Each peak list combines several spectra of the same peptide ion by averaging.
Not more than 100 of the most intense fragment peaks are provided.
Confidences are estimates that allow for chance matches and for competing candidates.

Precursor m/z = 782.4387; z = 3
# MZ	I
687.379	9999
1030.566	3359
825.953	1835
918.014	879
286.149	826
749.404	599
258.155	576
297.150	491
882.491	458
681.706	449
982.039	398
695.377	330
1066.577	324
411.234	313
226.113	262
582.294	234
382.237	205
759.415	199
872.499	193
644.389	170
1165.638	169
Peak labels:
644.389 y6
759.415 y7 +D
872.499 y8 +L
1066.577 y10 +GH
1165.638 y11 +V
825.953 y15 2+
882.491 y16 2+ +I
918.014 y17 2+ +A
982.039 y18 2+ +Q
1030.566 y19 2+ +P
687.379 y19 3+
749.404 y20 3+ +W
286.149 b2 +VW
582.294 b5 +PQA
695.377 b6 +I
258.155 a2
226.113 PQ internal
297.150 PQA internal
Likeliest peptide: VWPQAIPQFLVGHLDLLEAAK (99%)
Mods: none | Formula: C112H173N27O28 | Monoisotopic mass: 2344.2943 Da | Intensity explained: 96% | Order not fixed by the main ion series: P7-L10, G12-H13, L16-K21

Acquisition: This one is from Zea mays. Frag. method: CID.